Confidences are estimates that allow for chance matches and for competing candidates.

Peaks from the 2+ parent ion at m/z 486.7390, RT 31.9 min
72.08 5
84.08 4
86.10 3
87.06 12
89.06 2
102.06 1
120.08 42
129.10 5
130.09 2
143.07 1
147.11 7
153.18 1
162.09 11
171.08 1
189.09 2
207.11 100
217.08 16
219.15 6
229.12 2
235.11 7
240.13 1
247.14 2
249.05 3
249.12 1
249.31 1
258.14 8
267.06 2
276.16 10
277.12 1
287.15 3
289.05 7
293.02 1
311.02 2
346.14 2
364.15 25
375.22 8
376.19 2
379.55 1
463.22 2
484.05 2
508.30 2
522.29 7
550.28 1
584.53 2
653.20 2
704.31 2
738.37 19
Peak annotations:
- 147.11: y1 +K
- 276.16: y2 +E
- 375.22: y3 +V
- 522.29: y4 +F
- 738.37: y6 +SE
- 235.11: b2 +SF
- 129.10: y1-H2O
- 130.09: y1-NH3
- 258.14: y2-H2O
- 207.11: a2
- 189.09: int(SE-CO)
- 217.08: int(SE)
- 219.15: int(FV-CO)
- 229.12: int(VE)
- 247.14: int(FV)
- 249.12: int(EF-CO)
- 277.12: int(EF)
- 364.15: int(FSE)
- 376.19: int(EFV)
- 463.22: int(SEFV)
- 72.08: imm. V
- 84.08: imm. K-NH3
- 102.06: imm. E
- 120.08: imm. F
ID: SFSEFVEK, 0.98
Chemical formula: C45H65N9O15 | Calculated mass: 971.4600 Da | Precursor mass error: +3.5 ppm | Explained intensity: 81% | Backbone bonds with an ion: 5 of 7 | Order taken from the database: S1-F2, S3-E4

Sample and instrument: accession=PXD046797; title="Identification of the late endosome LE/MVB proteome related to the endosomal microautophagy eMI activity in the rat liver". Origin (species): Rattus norvegicus. The sample: material: liver subcellular fraction; extract: co-immunoprecipitation. The digesting enzyme was trypsin.